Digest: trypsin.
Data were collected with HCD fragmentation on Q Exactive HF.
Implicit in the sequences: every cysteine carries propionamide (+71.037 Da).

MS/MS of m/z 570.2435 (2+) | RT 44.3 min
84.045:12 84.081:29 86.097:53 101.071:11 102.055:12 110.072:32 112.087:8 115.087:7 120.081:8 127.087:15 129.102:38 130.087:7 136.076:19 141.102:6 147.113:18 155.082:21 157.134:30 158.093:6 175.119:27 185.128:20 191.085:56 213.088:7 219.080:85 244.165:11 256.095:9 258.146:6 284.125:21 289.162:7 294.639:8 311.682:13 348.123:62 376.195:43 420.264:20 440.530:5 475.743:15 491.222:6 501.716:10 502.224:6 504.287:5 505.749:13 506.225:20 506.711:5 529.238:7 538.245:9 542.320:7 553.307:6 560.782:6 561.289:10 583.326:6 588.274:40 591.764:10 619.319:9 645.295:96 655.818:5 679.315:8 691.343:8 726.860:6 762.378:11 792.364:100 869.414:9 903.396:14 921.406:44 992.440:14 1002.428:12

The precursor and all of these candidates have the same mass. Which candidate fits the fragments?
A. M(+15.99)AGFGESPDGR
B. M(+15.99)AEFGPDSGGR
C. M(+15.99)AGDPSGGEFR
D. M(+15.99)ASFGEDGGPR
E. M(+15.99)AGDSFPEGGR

B, sequence M(+15.99)AEFGPDSGGR.

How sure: 0.99
Labelled peaks: 84.045 [imm(E-H2O)], 102.055 [imm(E)], 112.087 [imm(R-NH3)], 120.081 [imm(F)], 155.082 [b2-CH4SO], 158.093 [y1-NH3], 175.119 [y1], 191.085 [a2], 213.088 [internal PD], 219.080 [b2], 284.125 [b3-CH4SO], 289.162 [y3], 294.639 [y6++], 348.123 [b3], 376.195 [y4], 491.222 [y5], 538.245 [precursor-CH4SO++], 588.274 [y6], 645.295 [y7], 792.364 [y8], 903.396 [y9-H2O], 921.406 [y9], 992.440 [y10]